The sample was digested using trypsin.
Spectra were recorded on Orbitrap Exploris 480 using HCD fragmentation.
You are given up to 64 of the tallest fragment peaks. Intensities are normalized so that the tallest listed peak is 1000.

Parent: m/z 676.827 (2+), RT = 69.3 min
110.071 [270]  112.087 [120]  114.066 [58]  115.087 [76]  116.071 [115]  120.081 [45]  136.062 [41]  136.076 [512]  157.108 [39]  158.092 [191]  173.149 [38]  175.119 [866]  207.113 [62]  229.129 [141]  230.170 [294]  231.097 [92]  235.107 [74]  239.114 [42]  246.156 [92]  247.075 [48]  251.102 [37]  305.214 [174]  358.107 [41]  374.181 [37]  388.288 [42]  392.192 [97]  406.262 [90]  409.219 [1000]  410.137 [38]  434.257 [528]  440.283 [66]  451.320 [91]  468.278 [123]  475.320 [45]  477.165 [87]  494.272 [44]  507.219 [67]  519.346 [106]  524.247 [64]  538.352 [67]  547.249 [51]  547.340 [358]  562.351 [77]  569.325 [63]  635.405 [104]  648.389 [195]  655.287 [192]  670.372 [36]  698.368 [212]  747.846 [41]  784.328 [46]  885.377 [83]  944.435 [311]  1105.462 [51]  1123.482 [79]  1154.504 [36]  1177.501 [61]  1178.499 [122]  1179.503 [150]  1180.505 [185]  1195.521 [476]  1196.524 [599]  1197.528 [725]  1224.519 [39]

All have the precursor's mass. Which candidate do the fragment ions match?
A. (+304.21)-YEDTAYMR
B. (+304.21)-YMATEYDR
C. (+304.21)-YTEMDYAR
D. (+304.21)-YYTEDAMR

C = (+304.21)-YTEMDYAR. The counts of b and y ions that match are 3 for A, 3 for B, 11 for C and 3 for D.

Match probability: 99%
Labelled peaks: [(175.119, "y1"), (246.156, "y2"), (409.219, "y3"), (524.247, "y4"), (655.287, "y5"), (784.328, "y6"), (885.377, "y7"), (468.278, "b1"), (569.325, "b2"), (698.368, "b3"), (944.435, "b5"), (157.108, "y1-H2O"), (158.092, "y1-NH3"), (229.129, "y2-NH3"), (392.192, "y3-NH3"), (507.219, "y4-NH3"), (440.283, "a1"), (670.372, "a3"), (207.113, "int(YA-CO)"), (231.097, "int(TE)"), (235.107, "int(YA)"), (247.075, "int(MD)"), (410.137, "int(MDY)"), (477.165, "int(TEMD)"), (112.087, "R-NH3 immonium"), (136.076, "Y immonium"), (305.214, "cleaved tag")]